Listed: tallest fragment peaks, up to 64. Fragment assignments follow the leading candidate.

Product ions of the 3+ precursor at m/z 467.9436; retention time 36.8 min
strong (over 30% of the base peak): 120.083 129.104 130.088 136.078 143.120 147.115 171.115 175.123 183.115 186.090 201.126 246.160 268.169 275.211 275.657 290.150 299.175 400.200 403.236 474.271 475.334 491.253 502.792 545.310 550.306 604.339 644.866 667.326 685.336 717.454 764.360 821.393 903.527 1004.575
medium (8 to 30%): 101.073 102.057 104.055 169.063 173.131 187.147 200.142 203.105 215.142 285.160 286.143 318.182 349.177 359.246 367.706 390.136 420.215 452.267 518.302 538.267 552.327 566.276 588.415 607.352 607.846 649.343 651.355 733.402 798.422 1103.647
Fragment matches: imm Q 101.073 | imm E 102.057 | y1-H2O 129.104 | y1-NH3 130.088 | a2 143.120 | y1 147.115 | b2 171.115 | y2 275.211 | int GQV 285.160 | b3 299.175 | y8 2+ 452.267 | y4 475.334 | y9 2+ 502.792 | y10 2+ 552.327 | y5 588.415 | y11-H2O 2+ 607.352 | y11-NH3 2+ 607.846 | y12 2+ 644.866 | y6 717.454 | y8 903.527 | y9 1004.575 | y10 1103.647
Top candidate: IGQVTGEEISIKK
Assignment confidence: 0.99
Modified residues: none
Monoisotopic mass: 1400.7875 Da
Matched intensity: 35%
Bonds covered: 10 of 12
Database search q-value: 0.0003
Stretches of unproven order: G6-E7, S10-I11

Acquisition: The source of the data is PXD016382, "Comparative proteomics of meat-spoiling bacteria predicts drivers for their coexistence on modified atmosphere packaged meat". Experimental condition: material: bacterial cells; medium: meat simulation medium; time: exponential growth phase. Proteins were subjected to digestion with trypsin. Peptides were fragmented with HCD and the spectra were recorded on Q Exactive HF-X.